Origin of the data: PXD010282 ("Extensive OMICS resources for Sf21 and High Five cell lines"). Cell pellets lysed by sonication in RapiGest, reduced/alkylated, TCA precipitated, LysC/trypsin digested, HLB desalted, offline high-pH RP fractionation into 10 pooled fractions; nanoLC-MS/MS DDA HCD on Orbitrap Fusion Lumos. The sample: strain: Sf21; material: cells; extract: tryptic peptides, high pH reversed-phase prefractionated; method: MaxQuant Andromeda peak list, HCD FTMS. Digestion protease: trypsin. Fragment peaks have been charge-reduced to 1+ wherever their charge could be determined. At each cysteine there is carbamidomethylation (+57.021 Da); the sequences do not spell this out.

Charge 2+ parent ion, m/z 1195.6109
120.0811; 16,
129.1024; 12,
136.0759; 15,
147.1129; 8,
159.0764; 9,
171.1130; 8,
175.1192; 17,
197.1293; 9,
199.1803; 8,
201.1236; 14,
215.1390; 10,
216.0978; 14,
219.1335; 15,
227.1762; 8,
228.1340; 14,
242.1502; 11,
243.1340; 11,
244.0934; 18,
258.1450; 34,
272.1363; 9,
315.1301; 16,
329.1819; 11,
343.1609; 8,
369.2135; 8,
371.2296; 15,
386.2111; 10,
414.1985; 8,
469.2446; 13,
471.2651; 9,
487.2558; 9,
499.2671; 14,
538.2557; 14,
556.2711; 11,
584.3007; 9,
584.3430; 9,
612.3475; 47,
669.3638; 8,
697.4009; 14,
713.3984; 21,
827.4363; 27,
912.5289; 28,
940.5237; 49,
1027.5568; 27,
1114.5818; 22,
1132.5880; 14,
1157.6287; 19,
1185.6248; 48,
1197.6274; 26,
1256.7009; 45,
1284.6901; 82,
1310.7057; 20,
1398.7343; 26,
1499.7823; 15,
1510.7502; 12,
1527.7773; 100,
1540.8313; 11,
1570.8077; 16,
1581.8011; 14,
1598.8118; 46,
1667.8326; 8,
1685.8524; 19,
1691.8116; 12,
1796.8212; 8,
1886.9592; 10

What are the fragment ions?
219.1335  y2 +LS
272.1363  b2 +RD
499.2671  b4 +NL
612.3475  b5 +L
713.3984  b6 +T
827.4363  b7 +N
940.5237  b8 +L
1027.5568  b9 +S
1114.5818  b10 +S
1185.6248  b11 +A
1284.6901  b12 +V
1398.7343  b13 +N
1527.7773  b14 +E
1598.8118  b15 +A
1685.8524  b16 +S
201.1236  y2-H2O
371.2296  y4-H2O
1510.7502  b14-NH3
1581.8011  b15-NH3
1667.8326  b16-H2O
471.2651  a4
912.5289  a8
1157.6287  a11
1256.7009  a12
1499.7823  a14
159.0764  int(SA)
171.1130  int(AV)
197.1293  int(LT-H2O)
199.1803  int(LL-CO)
215.1390  int(LT)
216.0978  int(TN)
227.1762  int(LL)
228.1340  int(NL)
244.0934  int(NE)
258.1450  int(SAV)
315.1301  int(NEA)
329.1819  int(LTN)
343.1609  int(DNL)
414.1985  int(AVNE)

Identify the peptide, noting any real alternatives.
RDNLLTNLSSAVNEASTGASGLLS
Confidence in the match: 99%

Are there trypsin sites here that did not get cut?
The number of missed sites is 1: after R1.

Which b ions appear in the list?
b2, b4, b5, b6, b7, b8, b9, b10, b11, b12, b13, b14, b15 and b16.

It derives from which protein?
SFRICE_000701 (SFRICE_000701, A0A2H1VSN4, Spodoptera frugiperda), residues 995 to 1018; it is shared, with other genes numbering 1.